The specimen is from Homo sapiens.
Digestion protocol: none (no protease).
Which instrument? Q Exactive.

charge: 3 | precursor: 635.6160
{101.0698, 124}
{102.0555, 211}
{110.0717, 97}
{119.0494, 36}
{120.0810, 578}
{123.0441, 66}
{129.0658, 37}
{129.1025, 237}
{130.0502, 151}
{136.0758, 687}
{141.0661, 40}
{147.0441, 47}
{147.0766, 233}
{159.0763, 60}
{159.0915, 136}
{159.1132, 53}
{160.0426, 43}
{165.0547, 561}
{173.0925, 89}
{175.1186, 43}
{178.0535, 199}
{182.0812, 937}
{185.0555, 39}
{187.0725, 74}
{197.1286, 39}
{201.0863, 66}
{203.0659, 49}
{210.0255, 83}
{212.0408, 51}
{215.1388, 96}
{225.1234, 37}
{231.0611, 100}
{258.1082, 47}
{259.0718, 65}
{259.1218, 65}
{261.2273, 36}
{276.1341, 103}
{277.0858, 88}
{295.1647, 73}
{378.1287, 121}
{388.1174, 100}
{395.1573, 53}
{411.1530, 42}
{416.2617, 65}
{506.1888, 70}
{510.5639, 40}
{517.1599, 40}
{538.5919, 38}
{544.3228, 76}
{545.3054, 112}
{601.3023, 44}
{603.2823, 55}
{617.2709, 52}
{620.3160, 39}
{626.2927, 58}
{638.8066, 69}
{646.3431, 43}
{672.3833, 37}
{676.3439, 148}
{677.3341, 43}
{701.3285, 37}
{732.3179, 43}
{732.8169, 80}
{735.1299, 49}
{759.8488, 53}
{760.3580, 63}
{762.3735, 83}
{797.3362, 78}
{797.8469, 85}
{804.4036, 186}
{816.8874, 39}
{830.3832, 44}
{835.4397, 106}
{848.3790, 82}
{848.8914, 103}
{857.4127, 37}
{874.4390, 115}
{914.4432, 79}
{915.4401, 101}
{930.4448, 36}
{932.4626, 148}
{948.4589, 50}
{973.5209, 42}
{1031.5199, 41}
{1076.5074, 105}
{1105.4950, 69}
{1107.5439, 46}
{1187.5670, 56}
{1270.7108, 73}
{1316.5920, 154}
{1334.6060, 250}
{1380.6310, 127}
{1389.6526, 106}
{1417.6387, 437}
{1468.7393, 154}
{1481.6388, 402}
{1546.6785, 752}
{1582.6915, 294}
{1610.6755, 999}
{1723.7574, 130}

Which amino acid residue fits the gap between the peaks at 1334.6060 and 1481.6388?
Peak-to-peak difference 147.0328; matches methionine (M) with oxidation, residue mass 147.0354.

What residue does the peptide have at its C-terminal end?
Tyrosine [Y].

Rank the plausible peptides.
DDFQKKWQEEM(+15.99)ELY
Probability: 99%

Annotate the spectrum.
y(1) 182.0812; y(2) 295.1647; b(2) 231.0611; b(3) 378.1287; b(4) 506.1888; b(6) 762.3735; b(7) 948.4589; b(8) 1076.5074; b(9)²⁺ 603.2823; b(10) 1334.6060; b(11) 1481.6388; b(12) 1610.6755; b(13) 1723.7574; b(7)-H2O 930.4448; b(10)-H2O 1316.5920; b(11)-CH4SO 1417.6387; b(11)-H2O²⁺ 732.3179; b(11)-NH3²⁺ 732.8169; b(12)-CH4SO 1546.6785; b(12)-NH3²⁺ 797.3362; a(2) 203.0659; a(12) 1582.6915; int. QE 258.1082; int. FQ 276.1341; int. EM(+15.99) 277.0858; imm(Q) 101.0698; imm(E) 102.0555; imm(F) 120.0810; imm(Y) 136.0758; imm(W) 159.0915